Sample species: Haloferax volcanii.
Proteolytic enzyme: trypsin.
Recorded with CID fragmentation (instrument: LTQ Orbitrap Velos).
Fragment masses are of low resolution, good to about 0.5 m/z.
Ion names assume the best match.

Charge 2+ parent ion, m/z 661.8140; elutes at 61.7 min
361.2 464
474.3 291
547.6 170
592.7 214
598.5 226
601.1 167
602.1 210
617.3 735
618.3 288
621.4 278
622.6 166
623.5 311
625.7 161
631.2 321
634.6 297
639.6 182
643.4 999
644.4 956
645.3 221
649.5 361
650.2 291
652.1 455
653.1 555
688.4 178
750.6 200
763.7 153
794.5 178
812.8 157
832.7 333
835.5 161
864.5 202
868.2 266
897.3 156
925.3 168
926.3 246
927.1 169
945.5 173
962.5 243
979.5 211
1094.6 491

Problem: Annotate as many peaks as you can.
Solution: 361.2 y3, 474.3 y4, 621.4 y5, 653.1 parent-H2O++, 750.6 y6, 864.5 y7, 945.5 b8-NH3, 962.5 b8 or y8-NH3, 979.5 y8, 1094.6 y9

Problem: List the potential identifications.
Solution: DLDDNEFLSVR
How sure: 0.99

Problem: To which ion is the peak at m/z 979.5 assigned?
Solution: The annotation at m/z 979.5 is y8, which stands for the last 8 residues (DNEFLSVR), charge 1+.

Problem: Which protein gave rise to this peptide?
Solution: NUDIX hydrolase (JK351_12410, A0A8T5C4J2), residues 144 to 154 (shared; other genes: 2).

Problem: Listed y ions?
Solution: y3, y4, y5, y6, y7, y8 and y9.